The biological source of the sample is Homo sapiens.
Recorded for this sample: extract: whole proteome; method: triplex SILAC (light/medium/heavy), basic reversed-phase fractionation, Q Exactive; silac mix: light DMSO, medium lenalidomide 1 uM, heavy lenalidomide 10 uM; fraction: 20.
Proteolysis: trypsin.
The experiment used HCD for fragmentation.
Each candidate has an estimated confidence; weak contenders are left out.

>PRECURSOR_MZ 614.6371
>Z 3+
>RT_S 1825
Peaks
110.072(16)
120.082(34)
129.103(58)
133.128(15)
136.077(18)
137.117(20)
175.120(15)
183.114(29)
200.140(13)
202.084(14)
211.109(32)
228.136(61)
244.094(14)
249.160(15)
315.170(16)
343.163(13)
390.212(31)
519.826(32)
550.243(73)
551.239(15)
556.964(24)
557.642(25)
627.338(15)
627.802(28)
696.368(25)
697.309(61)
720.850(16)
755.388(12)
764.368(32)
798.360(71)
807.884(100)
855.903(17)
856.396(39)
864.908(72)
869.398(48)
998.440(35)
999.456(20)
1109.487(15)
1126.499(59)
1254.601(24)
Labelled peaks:
120.082,imm. F
175.120,y1
200.140,a2
202.084,internal NS
211.109,b2-17
228.136,b2
315.170,b3
390.212,y3
550.243,y4
627.802,y10^2
697.309,y5
720.850,y12^2
764.368,y13^2
798.360,y6
807.884,y14^2
855.903,y15-18^2
856.396,y15-17^2
864.908,y15^2
869.398,y7
998.440,y8
1126.499,y9
1254.601,y10
Best match: INSSSVKQEATFC[Carbamidomethyl]SQR, probability 99%
Mods: carbamidomethylation on C13
Theoretical neutral mass: 1840.8738 Da
Share of listed intensity explained: 70%
Bonds covered: 13 of 15
Protein: Anillin (ANLN, Q9NQW6)
Position in protein: 248-263
Taxon: Homo sapiens
Neutral mass: 1840.889 Da